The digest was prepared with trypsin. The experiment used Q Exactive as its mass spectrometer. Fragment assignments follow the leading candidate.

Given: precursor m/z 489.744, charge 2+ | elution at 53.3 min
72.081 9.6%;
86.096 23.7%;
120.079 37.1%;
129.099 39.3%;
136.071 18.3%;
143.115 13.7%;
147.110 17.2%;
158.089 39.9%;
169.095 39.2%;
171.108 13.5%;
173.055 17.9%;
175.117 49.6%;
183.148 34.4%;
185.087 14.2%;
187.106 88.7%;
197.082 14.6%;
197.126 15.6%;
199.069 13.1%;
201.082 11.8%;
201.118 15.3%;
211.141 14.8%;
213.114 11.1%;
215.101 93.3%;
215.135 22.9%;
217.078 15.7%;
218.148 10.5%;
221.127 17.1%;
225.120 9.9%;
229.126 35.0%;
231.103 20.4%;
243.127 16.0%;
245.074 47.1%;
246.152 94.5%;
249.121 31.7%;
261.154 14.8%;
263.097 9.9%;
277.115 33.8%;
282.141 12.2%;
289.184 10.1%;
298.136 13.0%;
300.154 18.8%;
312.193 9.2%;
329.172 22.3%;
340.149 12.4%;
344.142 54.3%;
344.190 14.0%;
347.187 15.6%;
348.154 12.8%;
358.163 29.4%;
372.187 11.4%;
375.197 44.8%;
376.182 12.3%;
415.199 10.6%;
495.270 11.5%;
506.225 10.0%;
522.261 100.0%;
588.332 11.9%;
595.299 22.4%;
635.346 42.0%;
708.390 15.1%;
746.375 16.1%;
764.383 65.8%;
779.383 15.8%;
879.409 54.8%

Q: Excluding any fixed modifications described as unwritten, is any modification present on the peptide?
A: None.

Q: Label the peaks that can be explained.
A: 522.261 -> y4; 246.152 -> y2; 215.101 -> b2; 187.106 -> a2; 764.383 -> y6; 879.409 -> y7; 344.142 -> b3; 175.117 -> y1; 245.074 -> DE internal; 375.197 -> y3; 635.346 -> y5; 158.089 -> y1-NH3; 120.079 -> Imm-F; 229.126 -> y2-NH3; 277.115 -> FE internal; 249.121 -> FE-CO internal; 358.163 -> y3-NH3; 86.096 -> Imm-L/I; 746.375 -> y6-H2O; 217.078 -> DE-CO internal; 348.154 -> FEA internal; 72.081 -> Imm-V

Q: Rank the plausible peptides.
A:
* VDELFEAR [secure]

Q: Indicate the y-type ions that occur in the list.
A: y1, y2, y3, y4, y5, y6 and y7.

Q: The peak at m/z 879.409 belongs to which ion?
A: What appears at m/z 879.409 is y7, namely the last 7 residues (DELFEAR), charge 1+.

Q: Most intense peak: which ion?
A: The ion y4 gives the peak at m/z 522.261; it corresponds to the last 4 residues (FEAR), charge 1+.

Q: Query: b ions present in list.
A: b2 and b3.